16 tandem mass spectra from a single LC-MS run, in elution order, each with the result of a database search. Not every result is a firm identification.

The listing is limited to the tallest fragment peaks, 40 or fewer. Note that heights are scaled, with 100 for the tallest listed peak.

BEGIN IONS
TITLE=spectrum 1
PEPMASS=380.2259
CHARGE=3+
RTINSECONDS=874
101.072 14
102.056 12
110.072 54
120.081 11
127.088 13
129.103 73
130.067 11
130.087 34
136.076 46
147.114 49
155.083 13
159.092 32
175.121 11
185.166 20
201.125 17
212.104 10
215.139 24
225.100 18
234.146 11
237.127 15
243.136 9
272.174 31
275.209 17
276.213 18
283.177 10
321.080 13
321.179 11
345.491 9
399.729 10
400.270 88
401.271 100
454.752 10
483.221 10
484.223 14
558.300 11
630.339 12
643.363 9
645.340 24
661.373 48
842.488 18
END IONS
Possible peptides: {"LVQHNILSSK": "90%"}
PTMs: none
Protein: Mitochondrial MRF1 N(5)-glutamine methyltransferase MTQ1 (MTQ1, P53944)
Fragment matches: y1 (147.114), y2 (234.146), y3 (321.179), y7^2+ (399.729), y1-18 (129.103), y1-17 (130.087), y8-18^2+ (454.752), a2 (185.166), Q immonium (101.072), H immonium (110.072)

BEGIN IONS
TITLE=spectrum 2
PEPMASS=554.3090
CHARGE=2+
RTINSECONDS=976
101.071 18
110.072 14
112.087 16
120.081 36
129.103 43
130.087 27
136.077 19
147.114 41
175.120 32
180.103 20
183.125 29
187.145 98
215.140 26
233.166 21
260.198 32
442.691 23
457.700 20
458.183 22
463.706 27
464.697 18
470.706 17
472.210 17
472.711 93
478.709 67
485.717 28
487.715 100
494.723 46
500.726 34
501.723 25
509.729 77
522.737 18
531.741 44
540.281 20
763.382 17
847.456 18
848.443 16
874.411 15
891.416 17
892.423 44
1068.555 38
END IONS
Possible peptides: {"LFNKETDIK": "90%"}
PTMs: none
Protein: Mitochondrial inner membrane m-AAA protease component YTA10 (AFG3, P39925)
Fragment matches: y1 (147.114), y2 (260.198), y7 (847.456), y1-18 (129.103), y1-17 (130.087), a2 (233.166), F immonium (120.081)

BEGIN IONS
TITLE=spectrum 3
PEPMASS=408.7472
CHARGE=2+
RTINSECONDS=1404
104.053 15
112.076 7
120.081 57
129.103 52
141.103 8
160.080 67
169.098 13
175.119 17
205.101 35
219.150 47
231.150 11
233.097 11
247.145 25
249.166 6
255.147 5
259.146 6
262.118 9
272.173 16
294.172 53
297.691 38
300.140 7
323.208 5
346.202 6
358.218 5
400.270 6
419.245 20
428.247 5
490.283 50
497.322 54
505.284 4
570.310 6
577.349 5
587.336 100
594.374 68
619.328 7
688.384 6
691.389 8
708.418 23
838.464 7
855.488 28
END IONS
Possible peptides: {"KPTITEK": "75%", "KTPITEK": "10%", "other": "15%"}
These differ by one swap of neighbours.
Fragment matches under the best match: y4 (490.283), y6 (688.384), y1-18 (129.103)

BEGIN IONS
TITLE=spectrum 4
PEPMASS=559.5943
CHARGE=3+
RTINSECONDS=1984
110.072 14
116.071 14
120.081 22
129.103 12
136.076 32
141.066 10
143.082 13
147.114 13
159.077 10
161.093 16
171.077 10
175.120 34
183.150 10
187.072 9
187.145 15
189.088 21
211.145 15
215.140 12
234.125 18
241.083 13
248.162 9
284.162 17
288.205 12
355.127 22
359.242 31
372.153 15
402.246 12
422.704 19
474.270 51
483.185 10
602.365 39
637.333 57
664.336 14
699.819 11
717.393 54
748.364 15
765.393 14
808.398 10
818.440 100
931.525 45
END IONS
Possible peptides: {"NFQEDEHIGEVMTK": "60%", "other": "40%"}
Fragment matches: y1 (147.114), y2 (248.162), y6 (664.336), y1-18 (129.103), y2-17^2+ (116.071), y12-17^2+ (699.819), a2 (234.125), H immonium (110.072), F immonium (120.081)

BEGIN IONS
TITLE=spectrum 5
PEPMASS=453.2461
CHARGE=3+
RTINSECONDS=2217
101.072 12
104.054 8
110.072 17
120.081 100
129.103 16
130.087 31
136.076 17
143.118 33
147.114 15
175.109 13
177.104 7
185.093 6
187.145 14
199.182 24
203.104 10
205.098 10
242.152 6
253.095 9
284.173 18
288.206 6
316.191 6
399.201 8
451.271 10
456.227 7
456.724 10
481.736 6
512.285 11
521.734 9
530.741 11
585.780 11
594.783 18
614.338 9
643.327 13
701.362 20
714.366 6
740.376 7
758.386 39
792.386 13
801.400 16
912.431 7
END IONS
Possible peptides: {"TTLIQSAMIDHK": "99%"}
PTMs: none
Protein: Uncharacterized mitochondrial carrier YFR045W (YFR045W, P43617)
Fragment matches: y1 (147.114), y2 (284.173), y3 (399.201), y4 (512.285), y5 (643.327), y6 (714.366), y7 (801.400), b2 (203.104), b3 (316.191), y1-18 (129.103), y1-17 (130.087), y8-17 (912.431), y8-18^2+ (456.227), y8-17^2+ (456.724), b2-18 (185.093), a2 (175.109), Q immonium (101.072), M immonium (104.054), H immonium (110.072)
Probable second peptide in the scan: FGSYYLR (2+), giving b2 (205.098), y2 (288.206), y3 (451.271), y4 (614.338), y5 (701.362), y6 (758.386)

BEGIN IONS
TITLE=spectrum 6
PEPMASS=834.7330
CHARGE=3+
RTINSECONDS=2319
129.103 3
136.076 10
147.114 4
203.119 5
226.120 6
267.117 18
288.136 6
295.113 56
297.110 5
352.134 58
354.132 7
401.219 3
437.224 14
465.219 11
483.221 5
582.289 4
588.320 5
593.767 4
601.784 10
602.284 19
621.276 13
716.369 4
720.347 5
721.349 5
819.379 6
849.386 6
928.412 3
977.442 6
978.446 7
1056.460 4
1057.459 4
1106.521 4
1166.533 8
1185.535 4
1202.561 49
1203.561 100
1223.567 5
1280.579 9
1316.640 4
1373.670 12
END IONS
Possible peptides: {"LNDHNISM[Oxidation]NYINNINNINNNK": "60%", "other": "40%"}
Fragment matches: y1 (147.114), y6 (716.369), y1-18 (129.103), Y immonium (136.076)
Probable second peptide in the scan: M[Oxidation]FGLPQQEVSEEEK (2+), giving b2 (295.113), b3 (352.134), b4 (465.219), y5 (621.276), y7 (849.386), y8 (977.442), y10 (1202.561)

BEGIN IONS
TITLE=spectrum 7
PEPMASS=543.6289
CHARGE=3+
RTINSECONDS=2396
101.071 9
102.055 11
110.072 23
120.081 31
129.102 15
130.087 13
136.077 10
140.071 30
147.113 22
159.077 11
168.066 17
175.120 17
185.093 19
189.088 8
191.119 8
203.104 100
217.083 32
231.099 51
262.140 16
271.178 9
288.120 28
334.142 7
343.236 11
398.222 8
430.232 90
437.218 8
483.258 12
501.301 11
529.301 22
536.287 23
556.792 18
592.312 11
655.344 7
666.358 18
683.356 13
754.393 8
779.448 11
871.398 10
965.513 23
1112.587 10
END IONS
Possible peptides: {"LHFLASSGDSISAPVK": "90%"}
PTMs: none
Protein: Mitochondrial inner membrane i-AAA protease supercomplex subunit MGR1 (MGR1, P25573)
Fragment matches: y1 (147.113), y3 (343.236), y5 (501.301), b3 (398.222), y1-18 (129.102), y1-17 (130.087), b14-18^2+ (683.356), H immonium (110.072), F immonium (120.081)

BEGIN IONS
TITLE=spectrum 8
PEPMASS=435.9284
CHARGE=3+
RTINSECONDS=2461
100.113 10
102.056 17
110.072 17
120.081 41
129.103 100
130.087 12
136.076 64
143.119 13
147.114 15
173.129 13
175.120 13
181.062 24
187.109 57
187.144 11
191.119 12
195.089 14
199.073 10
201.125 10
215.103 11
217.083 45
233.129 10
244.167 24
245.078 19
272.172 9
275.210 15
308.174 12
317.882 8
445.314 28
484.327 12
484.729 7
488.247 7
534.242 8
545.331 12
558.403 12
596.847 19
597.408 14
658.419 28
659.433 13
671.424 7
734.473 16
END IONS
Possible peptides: {"ISGSNLHLLVPR": "99%"}
PTMs: none
Protein: MIOREX complex component 6 (MRX6, P48564)
Fragment matches: y1 (175.120), y2 (272.172), y4 (484.327), y5 (597.408), y6 (734.473), y11^2+ (596.847), b2 (201.125), a2 (173.129), H immonium (110.072)

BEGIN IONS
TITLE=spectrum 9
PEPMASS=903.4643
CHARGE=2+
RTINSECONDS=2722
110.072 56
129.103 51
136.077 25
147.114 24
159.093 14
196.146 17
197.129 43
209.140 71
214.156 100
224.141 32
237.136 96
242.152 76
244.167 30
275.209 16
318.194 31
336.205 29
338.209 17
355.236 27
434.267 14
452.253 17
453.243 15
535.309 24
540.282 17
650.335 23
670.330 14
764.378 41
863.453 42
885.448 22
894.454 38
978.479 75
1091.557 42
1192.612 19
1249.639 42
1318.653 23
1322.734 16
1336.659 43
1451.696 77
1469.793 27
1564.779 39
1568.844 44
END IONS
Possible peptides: {"QLIDSGTIDVNDTSSLK": "99%"}
PTMs: none
Protein: Outer mitochondrial transmembrane helix translocase (MSP1, P28737)
Fragment matches: y1 (147.114), y4 (434.267), y5 (535.309), y6 (650.335), y7 (764.378), y8 (863.453), y9 (978.479), y10 (1091.557), y11 (1192.612), y12 (1249.639), y13 (1336.659), y14 (1451.696), y15 (1564.779), b2 (242.152), b3 (355.236), y1-18 (129.103), y13-18 (1318.653), b2-18 (224.141), b3-17 (338.209), b4-18 (452.253), a2 (214.156), precursor-18^2+ (894.454)

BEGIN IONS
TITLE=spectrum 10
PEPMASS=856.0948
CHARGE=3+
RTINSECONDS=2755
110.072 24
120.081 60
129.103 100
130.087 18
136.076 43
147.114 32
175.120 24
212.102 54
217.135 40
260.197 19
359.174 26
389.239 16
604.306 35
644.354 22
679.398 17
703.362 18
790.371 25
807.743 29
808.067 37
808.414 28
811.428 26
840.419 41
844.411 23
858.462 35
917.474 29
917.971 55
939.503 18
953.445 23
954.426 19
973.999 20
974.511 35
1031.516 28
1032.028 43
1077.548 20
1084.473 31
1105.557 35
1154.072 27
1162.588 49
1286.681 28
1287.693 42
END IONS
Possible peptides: {"FPNFDLSDESKPLHVHAENELK": "90%"}
PTMs: none
Protein: Large ribosomal subunit protein mL46 (MRPL17, P36528)
Fragment matches: y1 (147.114), y2 (260.197), y3 (389.239), y6 (703.362), y7 (840.419), y11 (1286.681), b3 (359.174), y1-18 (129.103), y1-17 (130.087), a2 (217.135), H immonium (110.072), F immonium (120.081), y11 isotope (1287.693)

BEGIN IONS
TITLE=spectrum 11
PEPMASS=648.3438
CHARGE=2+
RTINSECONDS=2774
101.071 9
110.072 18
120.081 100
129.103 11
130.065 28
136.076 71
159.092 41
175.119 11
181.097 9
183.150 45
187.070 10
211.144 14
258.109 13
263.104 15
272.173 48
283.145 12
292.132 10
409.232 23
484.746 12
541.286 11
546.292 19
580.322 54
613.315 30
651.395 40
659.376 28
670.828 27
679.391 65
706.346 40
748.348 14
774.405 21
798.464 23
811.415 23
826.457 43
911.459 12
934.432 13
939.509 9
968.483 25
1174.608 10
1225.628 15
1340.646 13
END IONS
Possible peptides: {"GEAVLENLHWK": "90%"}
PTMs: none
Protein: Uncharacterized ABC transporter ATP-binding protein YDR061W (YDR061W, Q12298)
Fragment matches: y7 (939.509), b2 (187.070), b3 (258.109), y1-18 (129.103), H immonium (110.072), W immonium (159.092)

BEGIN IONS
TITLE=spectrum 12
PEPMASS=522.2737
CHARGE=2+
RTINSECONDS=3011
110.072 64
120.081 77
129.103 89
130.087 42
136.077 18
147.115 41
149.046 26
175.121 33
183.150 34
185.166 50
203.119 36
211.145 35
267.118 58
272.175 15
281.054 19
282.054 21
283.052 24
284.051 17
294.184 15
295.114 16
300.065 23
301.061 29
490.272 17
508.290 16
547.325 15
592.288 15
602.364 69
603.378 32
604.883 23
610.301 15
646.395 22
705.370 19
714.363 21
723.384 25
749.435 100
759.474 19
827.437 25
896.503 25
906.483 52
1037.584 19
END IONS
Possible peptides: {"M[Oxidation]FFSQVLR": "99%"}
PTMs: oxidation on M1
Protein: Cytochrome c oxidase subunit 26, mitochondrial (COX26, Q2V2P9)
Fragment matches: y1 (175.121), y5 (602.364), y6 (749.435), y7 (896.503), b2 (295.114), a2 (267.118), precursor-64^2+ (490.272), F immonium (120.081)

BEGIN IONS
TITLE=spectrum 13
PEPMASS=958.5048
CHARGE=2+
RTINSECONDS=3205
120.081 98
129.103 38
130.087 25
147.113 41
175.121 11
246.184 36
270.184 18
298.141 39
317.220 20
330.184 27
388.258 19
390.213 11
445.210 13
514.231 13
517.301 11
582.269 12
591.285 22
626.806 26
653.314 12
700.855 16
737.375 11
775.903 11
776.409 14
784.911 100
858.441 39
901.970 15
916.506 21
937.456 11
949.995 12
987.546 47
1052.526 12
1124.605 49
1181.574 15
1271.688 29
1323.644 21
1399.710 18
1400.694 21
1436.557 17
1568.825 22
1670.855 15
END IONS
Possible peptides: {"ISFPAEFHAQTAVEAAVK": "99%"}
PTMs: none
Protein: Probable 2-methylcitrate dehydratase (PDH1, Q12428)
Fragment matches: y1 (147.113), y2 (246.184), y3 (317.220), y4 (388.258), y5 (517.301), y9 (916.506), y10 (987.546), y11 (1124.605), y12 (1271.688), y13 (1400.694), y13^2+ (700.855), y15 (1568.825), y15^2+ (784.911), y16^2+ (858.441), y17^2+ (901.970), b13 (1399.710), b16 (1670.855), y1-18 (129.103), y1-17 (130.087), y15-18^2+ (775.903), y15-17^2+ (776.409), b3-18 (330.184), precursor-17^2+ (949.995), int. PAE (298.141), int. FPAE (445.210), int. PAEFH (582.269), F immonium (120.081)

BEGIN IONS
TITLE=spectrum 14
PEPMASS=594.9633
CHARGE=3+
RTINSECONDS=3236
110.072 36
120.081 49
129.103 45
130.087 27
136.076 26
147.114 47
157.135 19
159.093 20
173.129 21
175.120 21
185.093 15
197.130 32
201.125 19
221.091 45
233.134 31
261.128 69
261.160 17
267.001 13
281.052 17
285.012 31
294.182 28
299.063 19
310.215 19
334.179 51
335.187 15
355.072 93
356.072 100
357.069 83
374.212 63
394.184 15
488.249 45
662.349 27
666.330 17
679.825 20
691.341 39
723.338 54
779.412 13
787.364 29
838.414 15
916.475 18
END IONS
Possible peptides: {"[Gln->pyro-Glu]-QLISGM[Oxidation]THHLGWEFK": "99%"}
PTMs: cyclisation to pyroglutamate on the N-terminus and oxidation on M6
Protein: Aminopeptidase 2, mitochondrial (APE2, P32454)
Fragment matches: y1 (147.114), y2 (294.182), y5 (666.330), y6 (779.412), y7 (916.475), y11^2+ (679.825), y12^2+ (723.338), y1-18 (129.103), y1-17 (130.087), y12-64^2+ (691.341), a2 (197.130), a3 (310.215), H immonium (110.072), F immonium (120.081), W immonium (159.093)

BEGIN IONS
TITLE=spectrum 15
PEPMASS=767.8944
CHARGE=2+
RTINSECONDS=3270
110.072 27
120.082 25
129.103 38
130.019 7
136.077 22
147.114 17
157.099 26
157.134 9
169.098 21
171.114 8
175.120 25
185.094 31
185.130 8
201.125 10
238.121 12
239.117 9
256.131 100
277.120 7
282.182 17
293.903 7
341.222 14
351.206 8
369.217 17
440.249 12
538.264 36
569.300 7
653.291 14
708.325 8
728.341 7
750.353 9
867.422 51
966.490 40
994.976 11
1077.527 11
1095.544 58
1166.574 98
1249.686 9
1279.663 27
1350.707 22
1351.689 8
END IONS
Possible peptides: {"SPALAEVTLDAYER": "99%"}
PTMs: none
Protein: Outer mitochondrial transmembrane helix translocase (MSP1, P28737)
Fragment matches: y1 (175.120), y4 (538.264), y5 (653.291), y7 (867.422), y8 (966.490), y9 (1095.544), y10 (1166.574), y11 (1279.663), y12 (1350.707), b2 (185.094), b3 (256.131), b4 (369.217), b5 (440.249), b6 (569.300), y9-18 (1077.527), b3-18 (238.121), b4-18 (351.206), a2 (157.099), a4 (341.222), int. AL-28 (157.134), int. PA (169.098), int. AL (185.130), int. VT (201.125), int. PAL (282.182), Y immonium (136.077)

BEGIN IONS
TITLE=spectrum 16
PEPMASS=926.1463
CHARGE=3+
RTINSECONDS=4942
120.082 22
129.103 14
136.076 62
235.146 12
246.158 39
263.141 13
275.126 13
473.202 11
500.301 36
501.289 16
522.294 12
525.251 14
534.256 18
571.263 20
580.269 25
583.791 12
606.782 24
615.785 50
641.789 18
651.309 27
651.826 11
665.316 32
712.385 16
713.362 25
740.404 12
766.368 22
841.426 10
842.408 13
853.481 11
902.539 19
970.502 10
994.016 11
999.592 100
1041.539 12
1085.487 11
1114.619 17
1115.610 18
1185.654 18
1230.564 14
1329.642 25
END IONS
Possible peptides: {"YPSNMSAHGLTAVYVADPPDVIAFLK": "90%"}
PTMs: none
Protein: Alanine--glyoxylate aminotransferase 1 (AGX1, P43567)
Fragment matches: y8 (902.539), y9 (999.592), y9^2+ (500.301), y10 (1114.619), y11 (1185.654), b9^2+ (473.202), b11^2+ (580.269), b12 (1230.564), b12^2+ (615.785), b13 (1329.642), b13^2+ (665.316), y1-18 (129.103), b11-18^2+ (571.263), b12-18^2+ (606.782), int. VY-28 (235.146), int. VY (263.141), int. PPDVI (522.294), F immonium (120.082), Y immonium (136.076)

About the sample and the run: The sample originates from Saccharomyces cerevisiae. Sample conditions: material: mitochondria; genotype: fmp40 deletion; method: Orbitrap Exploris 480, DDA positive mode. Digestion was done with trypsin. Fragmentation = HCD.